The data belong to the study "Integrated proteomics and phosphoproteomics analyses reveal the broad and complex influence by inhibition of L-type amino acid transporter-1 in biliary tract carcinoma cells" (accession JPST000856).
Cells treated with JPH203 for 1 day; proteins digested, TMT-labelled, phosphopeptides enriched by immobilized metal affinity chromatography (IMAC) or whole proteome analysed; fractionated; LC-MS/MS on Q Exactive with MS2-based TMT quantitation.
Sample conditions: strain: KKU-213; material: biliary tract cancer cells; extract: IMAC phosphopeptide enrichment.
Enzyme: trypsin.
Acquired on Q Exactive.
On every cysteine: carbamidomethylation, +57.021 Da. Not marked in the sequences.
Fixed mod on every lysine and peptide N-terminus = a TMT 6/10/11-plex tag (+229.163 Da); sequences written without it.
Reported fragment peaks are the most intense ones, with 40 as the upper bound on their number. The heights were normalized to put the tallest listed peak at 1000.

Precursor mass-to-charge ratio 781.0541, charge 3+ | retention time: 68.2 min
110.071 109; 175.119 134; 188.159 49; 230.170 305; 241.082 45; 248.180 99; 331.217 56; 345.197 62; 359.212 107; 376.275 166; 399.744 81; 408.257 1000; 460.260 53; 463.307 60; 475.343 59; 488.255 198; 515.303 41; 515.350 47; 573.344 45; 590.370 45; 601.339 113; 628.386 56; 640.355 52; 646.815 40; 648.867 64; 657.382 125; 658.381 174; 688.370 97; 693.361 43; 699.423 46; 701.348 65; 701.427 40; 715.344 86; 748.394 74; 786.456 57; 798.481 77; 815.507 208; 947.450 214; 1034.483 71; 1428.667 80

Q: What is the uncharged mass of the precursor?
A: 2340.140 Da, the result of (m/z minus 1.00728) times 3.

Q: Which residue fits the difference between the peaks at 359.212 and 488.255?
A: Measured gap 129.043 versus residue mass 129.043: a match to glutamate (E).

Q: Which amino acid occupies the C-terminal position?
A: Arginine (R)

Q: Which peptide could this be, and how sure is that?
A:
#1 EELSSGDSLS[Phospho]PDPWKR (0.95)

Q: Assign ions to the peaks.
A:
y1 175.119
intact tag 230.170
a1 331.217
b1 359.212
y4-NH3++ 399.744
y4++ 408.257
a2 460.260
b2 488.255
y2-NH3 515.350
a3 573.344
b3 601.339
y9-H3PO4++ 648.867
b4 688.370
y3-NH3 701.427
p-H3PO4+++ 748.394
y4-NH3 798.481
y4 815.507
b7 947.450
b8 1034.483
b12-H3PO4 1428.667

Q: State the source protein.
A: Afadin (AFDN, P55196), residues 1503 to 1518.

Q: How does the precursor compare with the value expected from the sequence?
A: That is an error of 0.0 ppm, since the calculated m/z is 781.0541.

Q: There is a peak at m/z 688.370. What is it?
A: What appears at m/z 688.370 is b4, namely the first 4 residues (EELS), charge 1+.